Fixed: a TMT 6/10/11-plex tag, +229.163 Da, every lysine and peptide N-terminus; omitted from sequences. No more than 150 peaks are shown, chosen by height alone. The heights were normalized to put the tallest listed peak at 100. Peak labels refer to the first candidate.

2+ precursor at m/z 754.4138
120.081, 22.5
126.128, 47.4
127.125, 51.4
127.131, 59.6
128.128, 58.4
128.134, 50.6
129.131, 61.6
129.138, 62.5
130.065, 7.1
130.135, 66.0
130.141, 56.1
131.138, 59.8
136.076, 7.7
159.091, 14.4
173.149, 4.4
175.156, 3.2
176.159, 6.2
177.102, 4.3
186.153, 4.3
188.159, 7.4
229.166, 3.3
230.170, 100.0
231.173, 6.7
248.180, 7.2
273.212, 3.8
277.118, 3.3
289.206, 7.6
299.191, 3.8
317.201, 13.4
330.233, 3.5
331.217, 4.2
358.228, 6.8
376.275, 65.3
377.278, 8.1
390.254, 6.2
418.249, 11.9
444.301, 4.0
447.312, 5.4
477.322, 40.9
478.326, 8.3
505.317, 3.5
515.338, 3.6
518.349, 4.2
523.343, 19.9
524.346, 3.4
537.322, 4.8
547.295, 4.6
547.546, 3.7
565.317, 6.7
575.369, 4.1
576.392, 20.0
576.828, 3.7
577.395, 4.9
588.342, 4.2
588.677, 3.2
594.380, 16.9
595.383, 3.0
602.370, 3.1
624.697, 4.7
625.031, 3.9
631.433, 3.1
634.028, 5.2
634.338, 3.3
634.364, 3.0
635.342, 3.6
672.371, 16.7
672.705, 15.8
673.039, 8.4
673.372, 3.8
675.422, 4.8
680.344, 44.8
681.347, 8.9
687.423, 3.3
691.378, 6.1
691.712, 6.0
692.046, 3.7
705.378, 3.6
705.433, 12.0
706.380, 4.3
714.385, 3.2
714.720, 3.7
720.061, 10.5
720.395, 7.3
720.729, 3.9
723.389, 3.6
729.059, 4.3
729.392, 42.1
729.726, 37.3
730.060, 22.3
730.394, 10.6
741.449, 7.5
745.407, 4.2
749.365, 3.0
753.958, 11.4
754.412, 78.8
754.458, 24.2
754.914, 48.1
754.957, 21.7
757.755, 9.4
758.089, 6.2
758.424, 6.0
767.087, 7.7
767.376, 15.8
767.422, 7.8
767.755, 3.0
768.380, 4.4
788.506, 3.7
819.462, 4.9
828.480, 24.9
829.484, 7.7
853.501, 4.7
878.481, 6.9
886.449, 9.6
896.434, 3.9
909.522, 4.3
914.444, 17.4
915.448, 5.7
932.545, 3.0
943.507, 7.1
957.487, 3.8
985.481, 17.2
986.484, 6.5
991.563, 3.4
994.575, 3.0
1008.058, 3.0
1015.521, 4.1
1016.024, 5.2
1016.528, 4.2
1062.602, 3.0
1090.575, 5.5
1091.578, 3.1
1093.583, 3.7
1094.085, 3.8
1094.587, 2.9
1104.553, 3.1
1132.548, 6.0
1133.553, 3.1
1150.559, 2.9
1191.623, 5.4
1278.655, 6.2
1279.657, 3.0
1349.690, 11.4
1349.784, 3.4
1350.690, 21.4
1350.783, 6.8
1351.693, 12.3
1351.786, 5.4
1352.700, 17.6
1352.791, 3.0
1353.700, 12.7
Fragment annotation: 376.28 (y1); 523.34 (y2); 594.38 (y3); 741.45 (y4); 828.48 (y5); 943.51 (y6); 1090.58 (y7); 1191.62 (y8); 317.20 (b1); 418.25 (b2); 565.32 (b3); 680.34 (b4); 767.38 (b5); 914.44 (b6); 985.48 (b7); 1132.55 (b8); 749.37 (b5-H2O); 896.43 (b6-H2O); 289.21 (a1); 390.25 (a2); 537.32 (a3); 886.45 (a6); 957.49 (a7); 1104.55 (a8); 745.41 (precursor-H2O++); 754.41 (precursor++); 120.08 (imm(F)); 230.17 (intact tag); 126.13 (reporter ion); 127.13 (reporter ion); 127.13 (reporter ion); 128.13 (reporter ion); 128.13 (reporter ion); 129.13 (reporter ion); 129.14 (reporter ion); 130.14 (reporter ion); 130.14 (reporter ion); 131.14 (reporter ion); 231.17 (intact tag iso1); 377.28 (y1 iso1); 524.35 (y2 iso1); 595.38 (y3 iso1); 681.35 (b4 iso1); 754.91 (precursor++ iso1); 768.38 (b5 iso1); 829.48 (y5 iso1); 915.45 (b6 iso1); 986.48 (b7 iso1); 1091.58 (y7 iso1); 1133.55 (b8 iso1)
Best match: STFDSFAFK, almost certain, 99%
Modified residues: only the fixed ones; Formula: C66[13C]8H108N12[15N]2O19; Error: +0.4 ppm; Matched intensity: 62%; Cleavages seen: 8 of 8; Source protein: Exocyst complex component 6 (Sec15, Q9VDE6); Location: 610-618; Organism: Drosophila melanogaster; Measured neutral mass: 1506.813 Da

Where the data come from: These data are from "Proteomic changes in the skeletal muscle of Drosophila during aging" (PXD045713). Taxon: Drosophila melanogaster. Recorded for this sample: run type: fraction series; strain: w1118; material: thorax (skeletal muscle), male; mixed conditions: age 1 week and 8 weeks; fraction: 2. The digest was prepared with trypsin. Fragmentation by HCD; spectra measured on Orbitrap Fusion.